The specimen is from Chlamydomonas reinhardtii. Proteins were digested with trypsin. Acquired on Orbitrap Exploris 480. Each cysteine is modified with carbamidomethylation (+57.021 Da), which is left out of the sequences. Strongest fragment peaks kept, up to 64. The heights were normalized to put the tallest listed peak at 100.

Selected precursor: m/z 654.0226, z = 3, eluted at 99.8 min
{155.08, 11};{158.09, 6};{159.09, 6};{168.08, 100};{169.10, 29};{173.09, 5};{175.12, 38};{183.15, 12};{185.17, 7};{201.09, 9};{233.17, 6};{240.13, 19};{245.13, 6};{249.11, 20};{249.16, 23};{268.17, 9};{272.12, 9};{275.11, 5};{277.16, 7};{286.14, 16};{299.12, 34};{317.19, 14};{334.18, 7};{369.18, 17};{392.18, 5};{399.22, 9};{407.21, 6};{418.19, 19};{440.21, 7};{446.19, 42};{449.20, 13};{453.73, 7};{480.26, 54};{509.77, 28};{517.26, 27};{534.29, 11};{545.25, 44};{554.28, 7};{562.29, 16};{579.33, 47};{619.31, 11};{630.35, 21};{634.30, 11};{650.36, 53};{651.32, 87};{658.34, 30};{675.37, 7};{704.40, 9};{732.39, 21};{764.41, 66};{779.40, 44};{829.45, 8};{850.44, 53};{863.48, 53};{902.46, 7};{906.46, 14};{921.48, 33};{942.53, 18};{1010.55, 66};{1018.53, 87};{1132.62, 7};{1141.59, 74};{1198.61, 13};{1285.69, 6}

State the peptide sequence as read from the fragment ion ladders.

At charge 3+, a precursor m/z of 654.0226 gives a neutral mass of 1959.046 Da.

y series, C-terminal residue first, counted from water plus a proton (19.018):
y1 175.12: +156.10 = R
y3 317.19: +142.07 = a gap consistent with A + A
y4 480.26: +163.07 = Y
y5 579.33: +99.07 = V
y6 650.36: +71.03 = A
y7 779.40: +129.04 = E
y8 850.44: +71.04 = A
y9 921.48: +71.04 = A
y10 1018.53: +97.05 = P
y ion 1285.69: +267.16 = residues not identified by this step
Between the last y ion and the whole peptide (MH+): 674.36 = residues not identified by this step

Here is the b series, read from the N-terminus and starting from a proton (1.007):
b2 277.16: +276.15 = a gap that may be L/I + Y (this step gives no order)
b3 392.18: +115.02 = D
b4 449.20: +57.02 = G
b5 562.29: +113.09 = L/I
b6 675.37: +113.08 = L/I
b7 732.39: +57.02 = G
b8 829.45: +97.06 = P
b9 942.53: +113.08 = L/I

Reading, N- to C-terminus: [gap 276.15]DGLLGPLPAAEAVY[gap 142.07]R (unresolved stretches are given as masses). Each L may be isoleucine.

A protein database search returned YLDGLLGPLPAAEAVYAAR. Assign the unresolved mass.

YL accounts for the 276.15 gap (calc. 276.147).
AA accounts for the 142.07 gap (calc. 142.074).
The peptide's calculated mass is 1959.047 Da.

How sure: almost certain, 99%
Ions assigned: 158.09 [y1-NH3]; 175.12 [y1]; 240.13 [internal-PAA]; 249.16 [a2]; 268.17 [internal-LGP]; 272.12 [internal-AAE]; 277.16 [b2]; 286.14 [internal-LDG]; 317.19 [y3]; 334.18 [internal-AVY]; 369.18 [internal-PAAE]; 392.18 [b3]; 399.22 [internal-LDGL]; 440.21 [internal-PAAEA]; 449.20 [b4]; 480.26 [y4]; 509.77 [y10++]; 534.29 [a5]; 562.29 [b5]; 579.33 [y5]; 650.36 [y6]; 675.37 [b6]; 704.40 [a7]; 732.39 [b7]; 779.40 [y7]; 829.45 [b8]; 850.44 [y8]; 921.48 [y9]; 942.53 [b9]; 1018.53 [y10]; 1285.69 [y13]